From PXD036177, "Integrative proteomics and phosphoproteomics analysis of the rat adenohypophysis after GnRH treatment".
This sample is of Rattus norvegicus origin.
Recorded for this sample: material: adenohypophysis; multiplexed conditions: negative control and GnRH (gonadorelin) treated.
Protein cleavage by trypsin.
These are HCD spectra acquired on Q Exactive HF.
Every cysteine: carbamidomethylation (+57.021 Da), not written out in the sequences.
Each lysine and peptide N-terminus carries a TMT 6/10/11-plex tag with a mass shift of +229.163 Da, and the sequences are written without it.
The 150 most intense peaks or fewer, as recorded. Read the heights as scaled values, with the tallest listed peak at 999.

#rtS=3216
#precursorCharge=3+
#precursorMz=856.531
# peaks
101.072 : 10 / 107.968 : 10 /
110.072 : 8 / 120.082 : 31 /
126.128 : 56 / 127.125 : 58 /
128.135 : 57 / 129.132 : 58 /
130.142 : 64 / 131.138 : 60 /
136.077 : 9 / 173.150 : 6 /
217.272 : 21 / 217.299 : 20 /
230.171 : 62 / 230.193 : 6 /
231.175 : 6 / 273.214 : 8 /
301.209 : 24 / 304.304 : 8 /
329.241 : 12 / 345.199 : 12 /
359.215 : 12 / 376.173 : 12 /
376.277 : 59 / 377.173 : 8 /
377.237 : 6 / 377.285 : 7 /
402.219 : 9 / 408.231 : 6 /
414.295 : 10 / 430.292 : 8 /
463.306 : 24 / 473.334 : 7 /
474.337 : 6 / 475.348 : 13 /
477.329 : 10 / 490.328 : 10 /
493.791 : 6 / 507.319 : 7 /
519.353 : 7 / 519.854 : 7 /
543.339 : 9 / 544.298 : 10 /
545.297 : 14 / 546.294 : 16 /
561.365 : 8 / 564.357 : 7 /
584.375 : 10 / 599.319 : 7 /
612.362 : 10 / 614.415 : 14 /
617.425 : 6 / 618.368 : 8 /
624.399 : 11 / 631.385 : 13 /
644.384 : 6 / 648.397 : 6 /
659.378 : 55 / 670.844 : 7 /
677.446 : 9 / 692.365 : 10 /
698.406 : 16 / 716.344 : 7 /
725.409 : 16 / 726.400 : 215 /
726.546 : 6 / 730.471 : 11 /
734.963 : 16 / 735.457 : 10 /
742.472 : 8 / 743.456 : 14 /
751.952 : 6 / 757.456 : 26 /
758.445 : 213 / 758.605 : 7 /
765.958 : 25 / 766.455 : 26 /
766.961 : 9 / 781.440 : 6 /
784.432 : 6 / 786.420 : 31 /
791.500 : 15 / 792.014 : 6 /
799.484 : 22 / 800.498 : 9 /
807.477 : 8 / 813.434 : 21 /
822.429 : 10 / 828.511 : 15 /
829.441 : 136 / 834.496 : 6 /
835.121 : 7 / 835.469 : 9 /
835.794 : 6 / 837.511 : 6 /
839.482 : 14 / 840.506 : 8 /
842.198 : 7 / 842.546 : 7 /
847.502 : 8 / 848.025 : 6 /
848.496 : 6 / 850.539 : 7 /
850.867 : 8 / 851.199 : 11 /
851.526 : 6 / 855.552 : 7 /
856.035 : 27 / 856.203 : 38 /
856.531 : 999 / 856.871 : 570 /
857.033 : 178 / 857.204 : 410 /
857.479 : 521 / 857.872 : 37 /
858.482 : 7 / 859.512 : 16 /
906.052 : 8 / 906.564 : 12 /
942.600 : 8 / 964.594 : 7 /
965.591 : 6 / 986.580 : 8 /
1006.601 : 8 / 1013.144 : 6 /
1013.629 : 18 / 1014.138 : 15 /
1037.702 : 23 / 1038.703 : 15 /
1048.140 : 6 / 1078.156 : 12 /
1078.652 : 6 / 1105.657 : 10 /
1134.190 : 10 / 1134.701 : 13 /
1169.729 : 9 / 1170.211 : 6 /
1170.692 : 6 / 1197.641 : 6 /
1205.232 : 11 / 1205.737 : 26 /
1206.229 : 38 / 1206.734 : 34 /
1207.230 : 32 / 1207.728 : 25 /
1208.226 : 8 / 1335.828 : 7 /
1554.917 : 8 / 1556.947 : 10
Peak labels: 101.072 imm Q, 120.082 imm F, 126.128 reporter ion, 127.125 reporter ion, 128.135 reporter ion, 129.132 reporter ion, 130.142 reporter ion, 131.138 reporter ion, 230.171 tag ion, 231.175 tag ion M+1, 273.214 a1, 301.209 b1, 376.277 y1, 414.295 b2, 475.348 y2, 519.353 y8²⁺, 519.854 y8²⁺ M+1, 543.339 b3, 617.425 y4, 644.384 b4, 734.963 y11²⁺, 757.456 b5, 765.958 b12²⁺, 766.455 b12²⁺ M+1, 766.961 b12²⁺ M+2, 791.500 y12²⁺, 840.506 b6-H2O, 850.539 precursor-H2O³⁺, 850.867 precursor-H2O³⁺ M+1, 851.199 precursor-H2O³⁺ M+2, 851.526 precursor-H2O³⁺ M+3, 856.531 precursor³⁺, 856.871 precursor³⁺ M+1, 857.204 precursor³⁺ M+2, 906.052 y15²⁺, 986.580 b8, 1013.144 y17²⁺, 1037.702 y8, 1038.703 y8 M+1, 1134.190 y19²⁺, 1134.701 y19²⁺ M+1
Best match: ALETLTGALFQRPPLIAAVK, confident
Modified residues: only the fixed ones | Molecular formula: C114[13C]8H205N27[15N]2O30 | Theoretical neutral mass: 2566.5616 Da | Intensity explained: 53% | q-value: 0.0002 | Protein: H/ACA ribonucleoprotein complex subunit DKC1 (Dkc1, P40615) | Taxon: Rattus norvegicus | Measured neutral mass: 2566.571 Da | Stretches of unproven order: T6-A8, F10-R12, P13-I16
Likely co-fragmented peptide: FLASVSTVLTSK, 2+, precursor 856.03. Ions: 490.328 b2, 561.365 b3, 564.357 y3, 648.397 b4, 677.446 y4, 834.496 b6, 964.594 y7